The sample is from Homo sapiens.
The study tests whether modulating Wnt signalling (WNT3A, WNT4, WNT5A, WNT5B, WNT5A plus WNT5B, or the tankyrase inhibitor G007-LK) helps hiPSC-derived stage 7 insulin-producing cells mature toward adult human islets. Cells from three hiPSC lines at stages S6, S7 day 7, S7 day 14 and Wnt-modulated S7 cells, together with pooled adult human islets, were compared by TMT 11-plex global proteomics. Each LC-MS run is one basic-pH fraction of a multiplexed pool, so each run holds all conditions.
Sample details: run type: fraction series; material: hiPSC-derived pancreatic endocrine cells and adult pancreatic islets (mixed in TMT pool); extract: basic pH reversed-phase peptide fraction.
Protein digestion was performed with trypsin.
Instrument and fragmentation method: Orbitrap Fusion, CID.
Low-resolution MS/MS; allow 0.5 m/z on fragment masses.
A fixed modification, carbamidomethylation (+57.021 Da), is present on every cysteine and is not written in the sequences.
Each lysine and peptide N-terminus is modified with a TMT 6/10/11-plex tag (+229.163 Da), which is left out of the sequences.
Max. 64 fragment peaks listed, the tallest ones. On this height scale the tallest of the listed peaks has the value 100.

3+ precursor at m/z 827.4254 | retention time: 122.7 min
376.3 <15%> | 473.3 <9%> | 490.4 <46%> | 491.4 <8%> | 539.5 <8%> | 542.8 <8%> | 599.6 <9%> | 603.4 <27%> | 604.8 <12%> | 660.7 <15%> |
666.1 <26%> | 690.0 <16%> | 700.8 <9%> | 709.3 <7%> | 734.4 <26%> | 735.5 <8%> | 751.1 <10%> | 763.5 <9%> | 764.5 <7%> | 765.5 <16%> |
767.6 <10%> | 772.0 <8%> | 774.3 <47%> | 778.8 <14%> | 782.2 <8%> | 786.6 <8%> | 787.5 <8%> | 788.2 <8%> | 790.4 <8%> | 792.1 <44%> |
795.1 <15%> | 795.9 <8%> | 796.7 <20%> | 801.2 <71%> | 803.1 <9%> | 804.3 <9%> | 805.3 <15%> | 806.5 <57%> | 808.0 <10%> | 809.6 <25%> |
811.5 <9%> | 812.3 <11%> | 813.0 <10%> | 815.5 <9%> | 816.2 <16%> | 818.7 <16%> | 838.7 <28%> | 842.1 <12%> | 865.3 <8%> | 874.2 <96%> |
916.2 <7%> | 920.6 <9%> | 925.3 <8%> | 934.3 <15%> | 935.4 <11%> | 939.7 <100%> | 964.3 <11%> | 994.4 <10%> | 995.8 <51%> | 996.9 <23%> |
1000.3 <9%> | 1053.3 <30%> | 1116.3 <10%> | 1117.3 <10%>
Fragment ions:
* 376.3 = y1
* 490.4 = y2
* 603.4 = y3
* 734.4 = y4
* 805.3 = y5
* 816.2 = y12++
* 916.2 = y14++
* 763.5 = b5
* 542.8 = b8++
* 666.1 = b10++
* 709.3 = b11++
* 774.3 = b12++
* 838.7 = b13++
* 874.2 = b14++
* 939.7 = b15++
* 995.8 = b16++
* 1053.3 = b17++
* 787.5 = y5-H2O
* 491.4 = y2 13C
* 735.5 = y4 13C
Match: LIHGLSM[Oxidation]SMDSEEAMINK (confidence 0.70); or LIHGLSMSM[Oxidation]DSEEAMINK (confidence 0.30)
These differ only in where the modification sits.
Species: Homo sapiens
Precursor neutral mass: 2479.254 Da